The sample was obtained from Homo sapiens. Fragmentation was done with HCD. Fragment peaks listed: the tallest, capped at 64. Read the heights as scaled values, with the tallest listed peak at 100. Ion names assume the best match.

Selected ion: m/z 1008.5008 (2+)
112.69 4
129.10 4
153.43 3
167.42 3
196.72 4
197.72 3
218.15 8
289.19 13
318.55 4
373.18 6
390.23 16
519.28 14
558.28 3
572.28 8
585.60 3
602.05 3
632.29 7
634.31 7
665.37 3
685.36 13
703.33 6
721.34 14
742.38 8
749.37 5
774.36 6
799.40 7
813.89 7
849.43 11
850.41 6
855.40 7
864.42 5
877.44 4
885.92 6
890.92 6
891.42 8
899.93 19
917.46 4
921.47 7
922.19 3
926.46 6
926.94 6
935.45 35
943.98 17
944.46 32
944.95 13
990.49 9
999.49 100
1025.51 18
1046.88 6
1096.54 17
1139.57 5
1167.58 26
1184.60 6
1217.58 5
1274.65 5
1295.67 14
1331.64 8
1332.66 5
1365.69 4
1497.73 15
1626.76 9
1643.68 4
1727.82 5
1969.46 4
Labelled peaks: 999.49 prec-H2O 2+, 935.45 b19 2+, 1167.58 b12, 899.93 b18 2+, 1025.51 b10, 943.98 y19 2+, 1096.54 b11, 390.23 y4, 1497.73 b15, 1295.67 b13, 519.28 y5, 721.34 y7, 685.36 b6, 289.19 y3, 849.43 y8, 1626.76 b16, 742.38 b7, 218.15 y2, 891.42 b18-NH3 2+, 1331.64 y14, 572.28 b5, 799.40 b8, 855.40 b17-H2O 2+, 634.31 y6, 813.89 b16 2+, 703.33 y7-H2O, 373.18 b3, 926.46 b19-H2O 2+, 890.92 b18-H2O 2+, 926.94 b19-NH3 2+, 1727.82 b17, 864.42 b17 2+, 749.37 b15 2+, 1217.58 y12, 129.10 y1-H2O, 1365.69 b14-NH3
Possible peptides:
- ESRAQLGGPEAAKSDETAAK | 99%
Modifications: none | Chemical formula: C82H138N26O33 | Mass error: -2.4 ppm | Share of listed intensity explained: 74% | Backbone bonds with an ion: 16 of 19 | Observed mass: 2014.987 Da | Stretches of unproven order: S2-R3, A4-Q5, P9-E10